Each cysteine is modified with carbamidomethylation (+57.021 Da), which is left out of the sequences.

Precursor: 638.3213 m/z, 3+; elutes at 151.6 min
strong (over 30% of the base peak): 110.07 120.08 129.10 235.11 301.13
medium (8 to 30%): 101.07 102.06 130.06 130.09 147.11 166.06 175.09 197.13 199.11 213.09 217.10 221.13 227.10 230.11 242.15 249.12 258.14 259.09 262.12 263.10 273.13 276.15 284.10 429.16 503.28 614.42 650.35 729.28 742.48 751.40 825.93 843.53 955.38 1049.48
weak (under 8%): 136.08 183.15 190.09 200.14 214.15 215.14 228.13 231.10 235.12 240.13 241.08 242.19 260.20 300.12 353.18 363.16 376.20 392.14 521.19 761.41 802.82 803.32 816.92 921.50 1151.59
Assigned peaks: y1 +K 147.11 | y2 +E 276.15 | y4 +NL 503.28 | y5 +F 650.35 | y6 +T 751.40 | y6(2+) 376.20 | y8 +GI 921.50 | y10 +ET 1151.59 | y13(2+) +ELK 761.41 | y14(2+) +E 825.93 | b2 +DF 263.10 | b3 +E 392.14 | b4 +E 521.19 | b9 1049.48 | y1-H2O 129.10 | y1-NH3 130.09 | y2-H2O 258.14 | y14-H2O(2+) 816.92 | a2 235.11 | internal IT-H2O 197.13 | internal NL-CO 200.14 | internal ET-H2O 213.09 | internal IT 215.14 | internal TF-CO 221.13 | internal NL 228.13 | internal ET 231.10 | internal EE-H2O 241.08 | internal LK 242.19 | internal TF 249.12 | internal EE 259.09 | internal FN 262.12 | internal TFN 363.16 | imm E 102.06 | imm F 120.08
Rank 1: DFEELKETGITFNLEK (confidence 99%)
Chemical formula: C86H133N19O30
Error: -2.4 ppm
Intensity explained: 61%
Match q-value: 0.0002
Residues whose order the peaks leave open: D1-F2, L5-K6, E7-T8, N13-L14
Likely also present: YHPDSEPELTQLQLIK, charge 3, m/z 637.67; its peaks: y2 260.20 | b2 301.13 | y5 614.42 | b6 729.28 | y6 742.48 | y7 843.53 | b8 955.38

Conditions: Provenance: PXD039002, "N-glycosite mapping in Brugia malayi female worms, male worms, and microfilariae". This sample is of Brugia malayi origin. Conditions of this sample: material: whole worms; time: adult male; treatment: PNGase F deglycosylation in 18O water; extract: total tryptic peptides (no enrichment). Proteolysis was carried out with trypsin. MS used: Q Exactive.